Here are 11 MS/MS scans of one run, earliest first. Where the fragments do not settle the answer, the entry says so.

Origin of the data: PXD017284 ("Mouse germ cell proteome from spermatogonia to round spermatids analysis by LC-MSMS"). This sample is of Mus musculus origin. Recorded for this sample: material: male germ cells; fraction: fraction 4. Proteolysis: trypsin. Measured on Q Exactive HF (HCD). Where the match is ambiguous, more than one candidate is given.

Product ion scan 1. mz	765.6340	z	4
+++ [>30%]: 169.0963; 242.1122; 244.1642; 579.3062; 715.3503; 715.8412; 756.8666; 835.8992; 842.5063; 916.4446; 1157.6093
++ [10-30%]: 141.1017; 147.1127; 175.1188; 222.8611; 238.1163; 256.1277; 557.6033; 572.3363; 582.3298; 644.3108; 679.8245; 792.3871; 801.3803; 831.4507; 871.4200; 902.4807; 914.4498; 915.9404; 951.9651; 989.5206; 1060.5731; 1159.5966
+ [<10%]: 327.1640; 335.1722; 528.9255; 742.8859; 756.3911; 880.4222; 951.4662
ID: EGSRPSHHGVTAAAATASAAAPASASTASGALPK isolated at M+1 [90%]
Formula: C127H208N42O46; Theoretical neutral mass: 3057.5228 Da; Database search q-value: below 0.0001; Source protein: RIKEN cDNA 8030474K03 gene (8030474K03Rik, E9Q4Y8); Species: Mus musculus; Precursor neutral mass: 3058.507 Da (M+1 peak); Residues the ladder does not order: E1-A13, T16-A17, S18-A19, S26-A28, S29-L32
Fragment annotation:
- 147.1127: y1
- 244.1642: y2
- 572.3363: y6
- 831.4507: y9
- 902.4807: y10
- 989.5206: y11
- 1060.5731: y12
- 1157.6093: y13
- 579.3062: y13^2+
- 644.3108: b13^2+
- 679.8245: b14^2+
- 715.3503: b15^2+
- 801.3803: b17^2+
- 880.4222: b19^2+
- 915.9404: b20^2+
- 951.4662: b21^2+
- 756.3911: y18-17^2+
- 756.8666: b16-18^2+
- 792.3871: b17-18^2+
- 835.8992: b18-18^2+
- 871.4200: b19-18^2+
- 141.1017: AP-28 internal
- 169.0963: AP internal
- 238.1163: PAS-18 internal
- 256.1277: PAS internal
- 327.1640: APAS internal
- 916.4446: b20^2+ iso1
- 951.9651: b21^2+ iso1

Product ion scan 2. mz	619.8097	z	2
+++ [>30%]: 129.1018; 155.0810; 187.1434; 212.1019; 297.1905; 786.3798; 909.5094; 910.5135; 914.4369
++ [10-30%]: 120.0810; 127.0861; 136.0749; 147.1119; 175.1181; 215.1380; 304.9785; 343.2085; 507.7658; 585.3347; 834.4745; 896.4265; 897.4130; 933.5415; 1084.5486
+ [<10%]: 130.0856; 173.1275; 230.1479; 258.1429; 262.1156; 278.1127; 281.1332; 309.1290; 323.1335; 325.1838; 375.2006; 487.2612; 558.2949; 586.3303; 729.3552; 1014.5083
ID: GPGLQGGNAGSPAR [99%]
Formula: C50H83N19O18; Theoretical neutral mass: 1237.6163 Da; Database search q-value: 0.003; Source protein: Filamin-A (Flna, Q8BTM8); Species: Mus musculus; Precursor neutral mass: 1237.605 Da; Specificity: one end was not made by the enzyme; Residues the ladder does not order: G1-P2, G7-N8, G10-S11, P12-A13
Fragment annotation:
- 175.1181: y1
- 343.2085: y3
- 487.2612: y5
- 558.2949: y6
- 729.3552: y8
- 786.3798: y9
- 914.4369: y10
- 1084.5486: y12
- 155.0810: b2
- 212.1019: b3
- 325.1838: b4
- 896.4265: b11
- 897.4130: y10-17
- 127.0861: a2
- 297.1905: a4

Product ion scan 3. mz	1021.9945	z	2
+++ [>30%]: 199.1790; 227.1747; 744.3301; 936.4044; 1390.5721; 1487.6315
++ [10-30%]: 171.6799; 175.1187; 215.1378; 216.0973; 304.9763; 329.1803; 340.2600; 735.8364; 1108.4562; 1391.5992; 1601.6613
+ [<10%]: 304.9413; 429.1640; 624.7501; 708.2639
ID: IILTNPPGQGDYHGC(cam)PFR isolated at M+1 [90%]
Formula: C91H136N26O26S; Theoretical neutral mass: 2040.9840 Da; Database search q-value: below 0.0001; Source protein: DNA primase large subunit (Prim2, P33610); Species: Mus musculus; Precursor neutral mass: 2041.974 Da (M+1 peak); Residues the ladder does not order: P7-Q9, G10-D11, Y12-F17
Fragment annotation:
- 175.1187: y1
- 936.4044: y7
- 1108.4562: y9
- 1390.5721: y12
- 1487.6315: y13
- 744.3301: y13^2+
- 1601.6613: y14
- 227.1747: b2
- 340.2600: b3
- 199.1790: a2
- 215.1378: LT internal
- 216.0973: TN internal
- 329.1803: LTN internal

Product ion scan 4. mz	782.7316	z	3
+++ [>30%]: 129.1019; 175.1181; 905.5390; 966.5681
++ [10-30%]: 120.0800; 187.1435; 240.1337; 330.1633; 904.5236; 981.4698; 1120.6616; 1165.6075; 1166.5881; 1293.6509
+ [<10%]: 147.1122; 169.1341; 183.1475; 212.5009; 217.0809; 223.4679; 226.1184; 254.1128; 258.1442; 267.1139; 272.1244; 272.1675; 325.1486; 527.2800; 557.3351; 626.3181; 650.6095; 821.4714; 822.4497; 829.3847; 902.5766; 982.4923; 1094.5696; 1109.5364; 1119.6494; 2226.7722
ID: KEATSVLGEHQALC(cam)TITSFPR isolated at M+1 [90%]
Formula: C101H165N29O33S; Theoretical neutral mass: 2344.1845 Da; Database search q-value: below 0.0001; Source protein: Glutamate--cysteine ligase catalytic subunit (Gclc, P97494); Species: Mus musculus; Precursor neutral mass: 2345.173 Da (M+1 peak); Residues the ladder does not order: K1-E2, A3-H10, C14-F19
Fragment annotation:
- 175.1181: y1
- 272.1675: y2
- 981.4698: y8
- 1094.5696: y9
- 1165.6075: y10
- 1293.6509: y11
- 258.1442: b2
- 626.3181: b12^2+
- 240.1337: b2-18
- 120.0800: Imm-F

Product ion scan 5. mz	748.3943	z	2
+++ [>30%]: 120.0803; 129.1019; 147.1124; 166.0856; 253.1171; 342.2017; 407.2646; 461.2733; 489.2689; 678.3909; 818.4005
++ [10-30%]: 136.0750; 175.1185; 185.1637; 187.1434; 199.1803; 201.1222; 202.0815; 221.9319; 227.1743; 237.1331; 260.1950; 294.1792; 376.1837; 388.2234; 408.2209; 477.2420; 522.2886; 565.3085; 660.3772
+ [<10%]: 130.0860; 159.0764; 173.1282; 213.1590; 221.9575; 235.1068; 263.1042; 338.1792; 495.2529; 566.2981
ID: VHTVQLPPVNSASF [99%]
Formula: C68H106N18O20; Theoretical neutral mass: 1494.7831 Da; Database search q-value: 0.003; Source protein: Scm polycomb group protein like 2 (Scml2, B1AVB3); Species: Mus musculus; Precursor neutral mass: 1494.774 Da; Specificity: one end was not made by the enzyme; Residues the ladder does not order: V1-H2, V4-Q5, P8-A12
Fragment annotation:
- 166.0856: y1
- 253.1171: y2
- 818.4005: y8
- 237.1331: b2
- 338.1792: b3
- 565.3085: b5
- 678.3909: b6
- 388.2234: b7^2+
- 235.1068: y2-18
- 660.3772: b6-18
- 294.1792: PPV internal
- 407.2646: LPPV internal
- 408.2209: PPVN internal
- 495.2529: PPVNS internal
- 120.0803: Imm-F

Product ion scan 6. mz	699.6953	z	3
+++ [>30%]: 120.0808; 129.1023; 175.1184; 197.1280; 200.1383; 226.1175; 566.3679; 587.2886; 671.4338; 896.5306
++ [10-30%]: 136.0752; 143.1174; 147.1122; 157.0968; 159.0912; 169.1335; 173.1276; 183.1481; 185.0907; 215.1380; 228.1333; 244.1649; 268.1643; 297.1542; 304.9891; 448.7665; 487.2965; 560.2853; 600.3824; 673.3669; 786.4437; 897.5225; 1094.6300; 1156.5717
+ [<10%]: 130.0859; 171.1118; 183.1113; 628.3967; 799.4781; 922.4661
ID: GLPVSC(cam)TAESPTPQALAAGIR isolated at M+1 [90%]
Formula: C89H150N26O30S; Theoretical neutral mass: 2095.0732 Da; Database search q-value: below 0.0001; Source protein: Uroporphyrinogen-III synthase (Uros, P51163); Species: Mus musculus; Precursor neutral mass: 2096.064 Da (M+1 peak); Residues the ladder does not order: G1-L2, V4-S10, P11-T12, Q14-A15, A17-I20
Fragment annotation:
- 175.1184: y1
- 487.2965: y5
- 600.3824: y6
- 799.4781: y8
- 896.5306: y9
- 448.7665: y9^2+
- 1094.6300: y11
- 171.1118: b2
- 268.1643: b3
- 143.1174: a2
- 297.1542: PQA internal

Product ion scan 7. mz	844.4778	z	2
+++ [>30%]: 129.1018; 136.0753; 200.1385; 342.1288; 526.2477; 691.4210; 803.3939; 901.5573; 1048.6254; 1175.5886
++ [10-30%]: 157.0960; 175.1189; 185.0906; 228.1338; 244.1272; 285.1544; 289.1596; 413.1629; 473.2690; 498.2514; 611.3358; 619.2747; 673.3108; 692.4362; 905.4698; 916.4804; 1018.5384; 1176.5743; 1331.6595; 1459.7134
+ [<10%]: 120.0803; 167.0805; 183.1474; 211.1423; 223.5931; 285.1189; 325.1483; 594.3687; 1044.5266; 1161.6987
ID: LPEDAIFPLPPPRPK isolated at M+1 [90%]
Formula: C81H127N19O20; Theoretical neutral mass: 1685.9505 Da; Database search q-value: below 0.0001; Source protein: ADP-ribosylation factor-binding protein GGA1 (Gga1, Q8R0H9); Species: Mus musculus; Precursor neutral mass: 1686.941 Da (M+1 peak); Residues the ladder does not order: L1-P2, E3-A5, P8-L9, P11-K15
Fragment annotation:
- 594.3687: y5
- 691.4210: y6
- 901.5573: y8
- 1048.6254: y9
- 1161.6987: y10
- 211.1423: b2
- 526.2477: b5
- 129.1018: y1-18
- 183.1474: a2
- 498.2514: a5
- 342.1288: PED internal
- 413.1629: PEDA internal
- 673.3108: PEDAIF internal
- 120.0803: Imm-F

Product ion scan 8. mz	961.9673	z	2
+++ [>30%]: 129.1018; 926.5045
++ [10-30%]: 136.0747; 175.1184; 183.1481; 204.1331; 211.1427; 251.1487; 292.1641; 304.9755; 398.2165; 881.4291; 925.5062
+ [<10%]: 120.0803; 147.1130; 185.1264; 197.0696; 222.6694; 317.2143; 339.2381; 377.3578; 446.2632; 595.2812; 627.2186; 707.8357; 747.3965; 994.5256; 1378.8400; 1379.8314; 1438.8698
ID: YKESSFWLGQSYEIGK isolated at M+1 [99%]
Formula: C90H128N20O27; Theoretical neutral mass: 1920.9258 Da; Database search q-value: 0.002; Source protein: Testis-expressed protein 11 (Tex11, Q14AT2); Species: Mus musculus; Precursor neutral mass: 1921.920 Da (M+1 peak); Residues the ladder does not order: Y1-K2, E3-S5, F6-W7, G9-Y12
Fragment annotation:
- 147.1130: y1
- 204.1331: y2
- 317.2143: y3
- 446.2632: y4
- 881.4291: y8
- 994.5256: y9
- 292.1641: b2
- 595.2812: b5
- 129.1018: y1-18
- 120.0803: Imm-F
- 136.0747: Imm-Y

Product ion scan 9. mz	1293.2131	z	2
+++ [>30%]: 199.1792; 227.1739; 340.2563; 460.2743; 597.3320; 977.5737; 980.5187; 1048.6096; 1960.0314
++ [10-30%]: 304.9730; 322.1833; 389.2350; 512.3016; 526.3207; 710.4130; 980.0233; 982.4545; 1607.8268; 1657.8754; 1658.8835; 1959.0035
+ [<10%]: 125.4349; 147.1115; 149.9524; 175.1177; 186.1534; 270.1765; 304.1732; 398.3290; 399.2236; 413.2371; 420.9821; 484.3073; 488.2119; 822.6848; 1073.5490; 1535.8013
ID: LLIVGEPGFGQSSHLAPAVIHALEK isolated at M+2 [50%]; else LLIVGEPGFGQ(deam)SSHLAPAVIHALEK isolated at M+1 [35%]
The 1 Da shift has two readings: isotope or deamidation.
Source protein: ATPase family AAA domain-containing protein 2 (Atad2, Q8CDM1); Species: Mus musculus; Precursor neutral mass: 2584.412 Da (M+2 peak)
Fragment annotation, assuming the first:
- 147.1115: y1
- 389.2350: y3
- 460.2743: y4
- 597.3320: y5
- 710.4130: y6
- 977.5737: y9
- 1048.6096: y10
- 1657.8754: y16
- 1959.0035: y19
- 980.0233: y19^2+
- 227.1739: b2
- 340.2563: b3
- 1535.8013: b15
- 199.1792: a2
- 322.1833: HLA internal
- 399.2236: IVGE internal
- 980.5187: y19^2+ iso1
- 1658.8835: y16 iso1

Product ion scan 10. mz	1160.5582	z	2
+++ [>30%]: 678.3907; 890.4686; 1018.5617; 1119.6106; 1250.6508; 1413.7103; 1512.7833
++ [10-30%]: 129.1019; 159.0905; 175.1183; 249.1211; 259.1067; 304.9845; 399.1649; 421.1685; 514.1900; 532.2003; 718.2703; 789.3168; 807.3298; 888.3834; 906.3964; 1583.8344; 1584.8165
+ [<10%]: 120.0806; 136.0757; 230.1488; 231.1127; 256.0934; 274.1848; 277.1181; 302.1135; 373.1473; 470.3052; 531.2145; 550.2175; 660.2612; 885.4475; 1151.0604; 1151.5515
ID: EFGTDWAVYMTKPDGTFVVR isolated at M+1 [99%]
Formula: C107H155N25O31S; Theoretical neutral mass: 2318.1042 Da; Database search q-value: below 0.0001; Source protein: Cytidine deaminase (Cda, P56389); Species: Mus musculus; Precursor neutral mass: 2319.102 Da (M+1 peak); Residues the ladder does not order: E1-F2, G3-D5, P13-D14, G15-V18
Fragment annotation:
- 175.1183: y1
- 274.1848: y2
- 678.3907: y6
- 890.4686: y8
- 1018.5617: y9
- 1119.6106: y10
- 1250.6508: y11
- 1413.7103: y12
- 1512.7833: y13
- 1583.8344: y14
- 885.4475: y15^2+
- 277.1181: b2
- 550.2175: b5
- 807.3298: b7
- 906.3964: b8
- 259.1067: b2-18
- 532.2003: b5-18
- 718.2703: b6-18
- 789.3168: b7-18
- 888.3834: b8-18
- 249.1211: a2
- 1151.0604: parent-18^2+
- 1151.5515: parent-17^2+
- 230.1488: TK internal
- 302.1135: DW internal
- 373.1473: DWA internal
- 421.1685: FGTD internal
- 120.0806: Imm-F
- 136.0757: Imm-Y
- 159.0905: Imm-W

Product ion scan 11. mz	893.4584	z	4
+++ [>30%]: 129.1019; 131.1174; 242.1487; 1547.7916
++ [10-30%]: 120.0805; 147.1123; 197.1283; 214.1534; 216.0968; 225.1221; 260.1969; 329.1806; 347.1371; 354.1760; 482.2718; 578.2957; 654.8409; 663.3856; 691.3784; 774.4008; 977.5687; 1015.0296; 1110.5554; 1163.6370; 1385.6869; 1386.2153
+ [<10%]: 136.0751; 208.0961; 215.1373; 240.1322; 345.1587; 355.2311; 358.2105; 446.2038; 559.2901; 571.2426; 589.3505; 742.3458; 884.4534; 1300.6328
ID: LQLTNMVIEGGHFTPGAQKPSAEADFQLSEILK isolated at M+1 [90%]
Formula: C159H253N41O50S; Theoretical neutral mass: 3568.8236 Da; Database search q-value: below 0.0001; Source protein: Chromodomain-helicase-DNA-binding protein 1-like (Chd1l, Q9CXF7); Species: Mus musculus; Precursor neutral mass: 3569.804 Da (M+1 peak); Residues the ladder does not order: L1-Q2, T4-V7, I8-T14, P15-K19, P20-E23, A24-D25, F26-L28, S29-I31
Fragment annotation:
- 147.1123: y1
- 260.1969: y2
- 589.3505: y5
- 977.5687: y8
- 1163.6370: y10
- 1547.7916: y14
- 774.4008: y14^2+
- 1015.0296: y19^2+
- 1385.6869: y26^2+
- 242.1487: b2
- 355.2311: b3
- 129.1019: y1-18
- 225.1221: b2-17
- 214.1534: a2
- 197.1283: LT-18 internal
- 215.1373: LT internal
- 216.0968: TN internal
- 329.1806: LTN internal
- 345.1587: NMV internal
- 347.1371: TNM internal
- 354.1760: PGAQ internal
- 446.2038: TNMV internal
- 482.2718: PGAQK internal
- 120.0805: Imm-F